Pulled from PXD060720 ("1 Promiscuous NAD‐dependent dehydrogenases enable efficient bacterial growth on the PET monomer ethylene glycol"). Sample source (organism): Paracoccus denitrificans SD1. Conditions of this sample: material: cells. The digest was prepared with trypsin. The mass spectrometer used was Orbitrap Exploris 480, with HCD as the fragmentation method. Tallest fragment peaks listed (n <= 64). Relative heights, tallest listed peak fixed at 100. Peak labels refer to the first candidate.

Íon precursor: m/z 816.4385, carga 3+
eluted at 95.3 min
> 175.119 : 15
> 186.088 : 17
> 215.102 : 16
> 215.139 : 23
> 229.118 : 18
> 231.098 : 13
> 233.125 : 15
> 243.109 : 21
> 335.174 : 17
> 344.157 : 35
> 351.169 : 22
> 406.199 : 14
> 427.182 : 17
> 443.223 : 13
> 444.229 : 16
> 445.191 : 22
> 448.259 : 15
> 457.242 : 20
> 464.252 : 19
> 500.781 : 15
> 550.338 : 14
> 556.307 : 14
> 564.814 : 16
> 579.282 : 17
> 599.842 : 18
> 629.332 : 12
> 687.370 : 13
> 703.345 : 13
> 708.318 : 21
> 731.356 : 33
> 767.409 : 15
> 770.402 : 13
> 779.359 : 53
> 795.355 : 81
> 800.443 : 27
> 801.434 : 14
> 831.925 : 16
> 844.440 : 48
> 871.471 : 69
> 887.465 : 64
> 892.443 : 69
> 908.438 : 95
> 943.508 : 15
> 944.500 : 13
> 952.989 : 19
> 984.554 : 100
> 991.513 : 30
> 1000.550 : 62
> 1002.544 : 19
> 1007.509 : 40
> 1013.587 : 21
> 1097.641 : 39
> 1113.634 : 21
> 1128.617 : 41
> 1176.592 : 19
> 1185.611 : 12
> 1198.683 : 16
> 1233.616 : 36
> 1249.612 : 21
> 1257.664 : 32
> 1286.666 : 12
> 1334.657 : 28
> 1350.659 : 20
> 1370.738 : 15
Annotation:
351.169  y3 +GM(+15.99)K
464.252  y4 +L
579.282  y5 +D
708.318  y6 +E
795.355  y7 +S
908.438  y8 +I
1007.509  y9 +V
1249.612  y12 +GGQ
1350.659  y13 +T
800.443  b7
871.471  b8 +A
984.554  b9 +I
1097.641  b10 +L
1198.683  b11 +T
599.842  b11++
731.356  y7-CH4SO
844.440  y8-CH4SO
943.508  y9-CH4SO
1185.611  y12-CH4SO
1286.666  y13-CH4SO
335.174  b6-H2O++
243.109  int GGQ
344.157  int TGGQ
444.229  int AMLQ
445.191  int ISED
Top candidate: KAMLQDIAILTGGQVISEDLGM(+15.99)K
Reliability: moderate, 80%
Alternatives: KAM(+15.99)LQDIAILTGGQVISEDLGMK (very weak, 10%)
Positional isomers that this scan does not fully resolve.
Protein: Chaperonin GroEL (groEL1, A1B877); Residues: 286-308; Organism: Paracoccus denitrificans; Neutral mass: 2446.294 Da